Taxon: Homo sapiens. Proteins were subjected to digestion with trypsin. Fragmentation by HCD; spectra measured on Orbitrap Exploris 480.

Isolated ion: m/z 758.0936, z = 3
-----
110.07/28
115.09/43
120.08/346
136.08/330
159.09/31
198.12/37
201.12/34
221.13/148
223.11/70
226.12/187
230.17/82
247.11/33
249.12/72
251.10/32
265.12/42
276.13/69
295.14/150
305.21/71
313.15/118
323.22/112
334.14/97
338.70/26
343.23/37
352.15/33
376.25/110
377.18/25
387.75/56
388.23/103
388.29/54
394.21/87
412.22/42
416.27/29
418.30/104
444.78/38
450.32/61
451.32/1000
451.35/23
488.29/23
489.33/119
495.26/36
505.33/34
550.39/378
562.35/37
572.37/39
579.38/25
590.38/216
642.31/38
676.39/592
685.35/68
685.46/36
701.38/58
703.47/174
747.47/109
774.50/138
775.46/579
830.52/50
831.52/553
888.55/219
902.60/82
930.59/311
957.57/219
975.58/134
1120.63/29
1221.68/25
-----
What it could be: {"(tmtpro)-AITIAGVPQSVTEC(triox)VK(tmtpro)": "90%"}
Modified residues: a TMTpro tag on the N-terminus, trioxidation on C14 and a TMTpro tag on K16; Elemental formula: C86[13C]14H172N20[15N]4O32S; Error: -2.3 ppm; Backbone bonds with an ion: 10 of 15; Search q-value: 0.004; Protein: Poly(rC)-binding protein 1 (PCBP1, Q15365); Residues: 145-160; Taxon: Homo sapiens; Precursor neutral mass: 2271.259 Da; Stretches of unproven order: P8-E13
Peak labels:
-----
110.07/28 = unassigned
115.09/43 = unassigned
120.08/346 = unassigned
136.08/330 = unassigned
159.09/31 = unassigned
198.12/37 = unassigned
201.12/34 = unassigned
221.13/148 = unassigned
223.11/70 = unassigned
226.12/187 = unassigned
230.17/82 = unassigned
247.11/33 = unassigned
249.12/72 = unassigned
251.10/32 = unassigned
265.12/42 = unassigned
276.13/69 = unassigned
295.14/150 = int. PQS-H2O
305.21/71 = cleaved tag
313.15/118 = int. PQS
323.22/112 = unassigned
334.14/97 = unassigned
338.70/26 = unassigned
343.23/37 = unassigned
352.15/33 = unassigned
376.25/110 = b1
377.18/25 = unassigned
387.75/56 = unassigned
388.23/103 = unassigned
388.29/54 = unassigned
394.21/87 = unassigned
412.22/42 = int. VPQS
416.27/29 = unassigned
418.30/104 = unassigned
444.78/38 = unassigned
450.32/61 = unassigned
451.32/1000 = y1
451.35/23 = unassigned
488.29/23 = unassigned
489.33/119 = b2
495.26/36 = unassigned
505.33/34 = unassigned
550.39/378 = y2
562.35/37 = unassigned
572.37/39 = b3-H2O
579.38/25 = unassigned
590.38/216 = b3
642.31/38 = int. PQSVTE
676.39/592 = unassigned
685.35/68 = unassigned
685.46/36 = b4-H2O
701.38/58 = y3
703.47/174 = b4
747.47/109 = unassigned
774.50/138 = b5
775.46/579 = unassigned
830.52/50 = unassigned
831.52/553 = b6
888.55/219 = unassigned
902.60/82 = a7
930.59/311 = b7
957.57/219 = unassigned
975.58/134 = unassigned
1120.63/29 = unassigned
1221.68/25 = unassigned
-----